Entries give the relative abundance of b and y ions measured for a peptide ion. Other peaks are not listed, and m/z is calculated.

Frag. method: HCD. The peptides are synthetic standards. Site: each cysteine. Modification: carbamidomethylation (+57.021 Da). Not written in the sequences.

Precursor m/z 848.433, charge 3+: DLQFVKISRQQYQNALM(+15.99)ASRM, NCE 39
150.058	81	y1
229.118	802	b2
306.159	75	y2
357.177	999	b3
393.191	105	y3
464.229	187	y4
504.245	265	b4
544.317	34	b9++
603.314	78	b5
611.264	88	y5
672.375	44	b11++
724.348	47	y6
795.385	69	y7
850.404	129	y14++
874.958	523	b14++
906.946	91	y15++
909.428	65	y8
910.476	55	b15++
970.993	200	y16++
1020.528	118	y17++
1094.062	82	y18++

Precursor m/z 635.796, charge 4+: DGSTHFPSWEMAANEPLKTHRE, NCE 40
148.060	226	y1
173.056	54	b2
304.162	134	y2
323.135	51	b6++
335.685	32	y5++
440.754	338	y7++
441.220	183	y3
498.194	391	b5
505.275	45	y8++
542.268	460	y4
562.296	155	y9++
597.815	234	y10++
633.333	343	y11++
645.263	614	b6
670.363	273	y5
698.854	224	y12++
763.375	61	y13++
783.447	138	y6
829.348	173	b8
880.500	999	y7
1009.543	125	y8
1015.427	77	b9
1123.585	88	y9
1144.469	53	b10
1194.623	94	y10
1265.660	48	y11

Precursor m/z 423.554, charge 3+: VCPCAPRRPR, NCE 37
175.119	297	y1
260.106	109	b2
272.172	190	y2
341.217	55	y5++
456.751	139	y7++
505.277	999	y8++
585.293	170	y9++

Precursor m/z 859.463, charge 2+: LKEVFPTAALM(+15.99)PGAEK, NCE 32
147.113	490	y1
242.186	436	b2
276.155	45	y2
347.193	36	y3
371.229	436	b3
404.214	44	y4
470.297	240	b4
501.267	974	y5
551.284	99	y11++
617.366	297	b5
624.818	41	y12++
648.302	191	y6
761.386	97	y7
802.921	30	y15++
832.423	124	y8
886.503	20	b8
903.460	79	y9
957.540	25	b9
1004.508	87	y10
1070.625	16	b10
1101.561	999	y11
1217.660	72	b11
1248.629	329	y12
1347.698	86	y13
1476.740	76	y14

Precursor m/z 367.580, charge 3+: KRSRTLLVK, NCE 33
147.113	383	y1
315.196	117	b5++
371.738	690	b6++
372.235	242	b3
428.280	999	b7++
477.814	173	b8++
486.819	333	y8++

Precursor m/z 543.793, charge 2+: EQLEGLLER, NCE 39
175.119	451	y1
258.108	232	b2
294.179	7	y5++
304.162	155	y2
371.193	13	b3
417.246	267	y3
530.330	109	y4
587.351	999	y5
716.394	684	y6
829.478	713	y7

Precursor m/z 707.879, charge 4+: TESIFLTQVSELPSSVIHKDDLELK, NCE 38
147.113	319	y1
231.098	252	b2
260.197	365	y2
318.130	293	b3
389.239	79	y3
431.214	189	b4
494.272	93	y13+++
499.269	134	y8++
502.324	121	y4
555.811	51	y9++
578.282	185	b5
605.346	39	y10++
617.350	123	y5
648.862	76	y11++
691.366	102	b6
692.378	191	y12++
732.377	234	y6
740.904	999	y13++
792.414	47	b7
797.446	167	y14++
860.472	199	y7
861.967	46	y15++
905.483	239	y16++
955.017	66	y17++
997.531	320	y8
1069.571	46	y19++
1110.615	165	y9
1296.716	42	y11
1383.748	47	y12
1480.801	201	y13

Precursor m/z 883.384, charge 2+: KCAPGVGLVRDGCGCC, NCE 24
179.048	54	y1
289.133	264	b2
339.079	58	y2
360.170	656	b3
396.101	57	y3
514.244	57	b5
613.153	344	y5
613.313	221	b6
685.837	76	b13++
703.802	629	y13++
714.348	32	b14++
728.180	47	y6
739.321	340	y14++
783.418	52	b8
794.363	430	b15++
819.336	494	y15++
983.349	124	y8
1038.588	42	b10
1096.433	62	y9
1153.455	320	y10
1210.636	31	b12
1252.523	62	y11
1309.545	93	y12
1406.597	999	y13
1477.635	343	y14
1637.665	128	y15